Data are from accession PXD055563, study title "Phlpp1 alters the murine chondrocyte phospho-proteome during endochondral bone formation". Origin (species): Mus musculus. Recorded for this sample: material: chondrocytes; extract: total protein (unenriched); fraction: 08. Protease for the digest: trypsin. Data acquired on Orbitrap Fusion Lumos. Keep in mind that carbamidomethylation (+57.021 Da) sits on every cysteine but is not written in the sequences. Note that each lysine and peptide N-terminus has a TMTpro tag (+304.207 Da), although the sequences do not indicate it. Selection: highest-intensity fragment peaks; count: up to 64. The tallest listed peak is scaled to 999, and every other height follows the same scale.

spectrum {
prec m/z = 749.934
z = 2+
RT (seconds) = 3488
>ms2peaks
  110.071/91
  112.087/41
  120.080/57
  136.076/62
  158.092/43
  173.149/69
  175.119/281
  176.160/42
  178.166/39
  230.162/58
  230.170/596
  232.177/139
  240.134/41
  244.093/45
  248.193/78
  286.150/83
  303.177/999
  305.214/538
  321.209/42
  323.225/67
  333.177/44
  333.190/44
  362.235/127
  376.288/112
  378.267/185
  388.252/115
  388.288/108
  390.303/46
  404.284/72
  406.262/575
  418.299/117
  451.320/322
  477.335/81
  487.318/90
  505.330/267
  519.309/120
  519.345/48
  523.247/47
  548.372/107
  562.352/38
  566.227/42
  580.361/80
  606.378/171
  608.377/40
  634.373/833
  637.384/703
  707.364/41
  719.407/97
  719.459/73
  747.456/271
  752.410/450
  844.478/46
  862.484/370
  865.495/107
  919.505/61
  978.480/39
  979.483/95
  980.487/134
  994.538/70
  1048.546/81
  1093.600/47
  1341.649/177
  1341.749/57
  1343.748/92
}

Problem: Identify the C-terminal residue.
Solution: The residue is lysine (K).

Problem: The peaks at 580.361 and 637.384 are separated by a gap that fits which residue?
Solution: The distance between the peaks is 57.023, which fits the residue mass of glycine (G), 57.021.

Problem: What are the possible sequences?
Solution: TVEIN[+0.9840]GEK
Estimated confidence: 0.99
Lower-ranked matches: none found

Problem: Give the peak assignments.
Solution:
- y1, 451.320
- y2, 580.361
- y3, 637.384
- y4, 752.410
- y5, 865.495
- y6, 994.538
- y7, 1093.600
- b1, 406.262
- b2, 505.330
- b3, 634.373
- b4, 747.456
- b5, 862.484
- b6, 919.505
- b7, 1048.546
- y2-H2O, 562.352
- b2-H2O, 487.318
- b5-H2O, 844.478
- a1, 378.267
- a2, 477.335
- a3, 606.378
- a4, 719.459
- intact tag, 305.214

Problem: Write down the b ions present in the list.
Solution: b1, b2, b3, b4, b5, b6 and b7.